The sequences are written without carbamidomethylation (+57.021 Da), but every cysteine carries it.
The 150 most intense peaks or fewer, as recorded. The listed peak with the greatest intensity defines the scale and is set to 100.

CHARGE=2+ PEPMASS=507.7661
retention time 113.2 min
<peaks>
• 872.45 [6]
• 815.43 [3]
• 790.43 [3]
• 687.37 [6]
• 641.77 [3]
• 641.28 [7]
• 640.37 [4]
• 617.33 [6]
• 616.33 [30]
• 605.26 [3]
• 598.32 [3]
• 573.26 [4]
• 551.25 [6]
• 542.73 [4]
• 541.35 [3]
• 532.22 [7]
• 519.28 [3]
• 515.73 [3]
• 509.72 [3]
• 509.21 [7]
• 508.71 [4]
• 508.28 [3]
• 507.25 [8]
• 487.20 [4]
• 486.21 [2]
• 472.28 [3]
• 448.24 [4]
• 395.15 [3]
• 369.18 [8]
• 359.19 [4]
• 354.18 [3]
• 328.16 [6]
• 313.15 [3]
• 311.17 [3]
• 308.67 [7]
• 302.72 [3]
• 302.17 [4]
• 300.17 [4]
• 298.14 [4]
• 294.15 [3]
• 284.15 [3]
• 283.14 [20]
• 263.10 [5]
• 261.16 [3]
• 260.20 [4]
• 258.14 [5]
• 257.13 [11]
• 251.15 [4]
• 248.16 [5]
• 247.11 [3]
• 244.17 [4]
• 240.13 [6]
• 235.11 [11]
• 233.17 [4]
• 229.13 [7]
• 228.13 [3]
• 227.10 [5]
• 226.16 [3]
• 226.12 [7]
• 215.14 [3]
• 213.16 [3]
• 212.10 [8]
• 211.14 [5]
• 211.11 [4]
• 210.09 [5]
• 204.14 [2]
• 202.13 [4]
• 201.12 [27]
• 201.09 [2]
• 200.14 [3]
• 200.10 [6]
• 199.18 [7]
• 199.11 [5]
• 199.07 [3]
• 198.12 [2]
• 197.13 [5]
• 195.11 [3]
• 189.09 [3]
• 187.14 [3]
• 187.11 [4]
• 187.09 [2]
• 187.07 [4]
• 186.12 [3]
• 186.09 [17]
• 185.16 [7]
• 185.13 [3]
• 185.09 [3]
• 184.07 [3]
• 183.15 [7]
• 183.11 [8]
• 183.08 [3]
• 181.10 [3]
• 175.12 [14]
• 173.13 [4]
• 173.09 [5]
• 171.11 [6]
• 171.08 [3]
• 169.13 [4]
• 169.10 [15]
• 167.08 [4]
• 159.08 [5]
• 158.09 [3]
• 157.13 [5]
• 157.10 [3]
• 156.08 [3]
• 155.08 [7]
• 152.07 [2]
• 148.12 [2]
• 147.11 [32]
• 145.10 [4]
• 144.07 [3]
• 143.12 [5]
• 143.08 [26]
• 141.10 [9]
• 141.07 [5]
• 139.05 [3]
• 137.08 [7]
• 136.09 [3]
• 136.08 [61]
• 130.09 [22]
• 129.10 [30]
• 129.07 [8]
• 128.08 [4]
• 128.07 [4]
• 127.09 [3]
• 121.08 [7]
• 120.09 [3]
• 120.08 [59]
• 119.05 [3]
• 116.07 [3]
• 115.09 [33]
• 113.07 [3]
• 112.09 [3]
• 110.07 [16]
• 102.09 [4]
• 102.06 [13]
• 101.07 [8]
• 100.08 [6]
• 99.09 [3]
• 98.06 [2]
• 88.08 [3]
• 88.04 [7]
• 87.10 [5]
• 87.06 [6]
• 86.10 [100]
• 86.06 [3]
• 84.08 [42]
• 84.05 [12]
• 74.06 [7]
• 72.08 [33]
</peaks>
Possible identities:
1) AAGGAAPAAETK (confidence 99%)
Molecular formula: C42H71N13O16
Error: +3.4 ppm
Intensity explained: 28%
Cleavage: one end was not made by the enzyme
Residues the ladder does not order: A9-E10
Peak labels: imm T 74.06, imm E-H2O 84.05, imm K-NH3 84.08, imm E 102.06, a2 115.09, y1-H2O 129.10, y1-NH3 130.09, b2 143.08, y1 147.11, y1 isotope 148.12, b3 200.10, a4 229.13, y2 248.16, b4 257.13, a5 300.17, y6²⁺ 308.67, b5 328.16, y3-H2O 359.19, y4 448.24, y5 519.28, y6-H2O 598.32, y6 616.33, y6 isotope 617.33, y7 687.37, y9 815.43, y10 872.45

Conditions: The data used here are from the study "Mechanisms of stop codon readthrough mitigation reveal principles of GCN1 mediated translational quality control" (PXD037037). Species listed for the study: Caenorhabditis elegans and Homo sapiens. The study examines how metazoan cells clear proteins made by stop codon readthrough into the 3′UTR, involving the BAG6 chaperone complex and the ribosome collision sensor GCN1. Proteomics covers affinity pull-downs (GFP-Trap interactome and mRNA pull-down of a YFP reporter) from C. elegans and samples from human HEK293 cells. The enzyme used for digestion was trypsin. MS instrument: Q Exactive HF | fragmentation: HCD.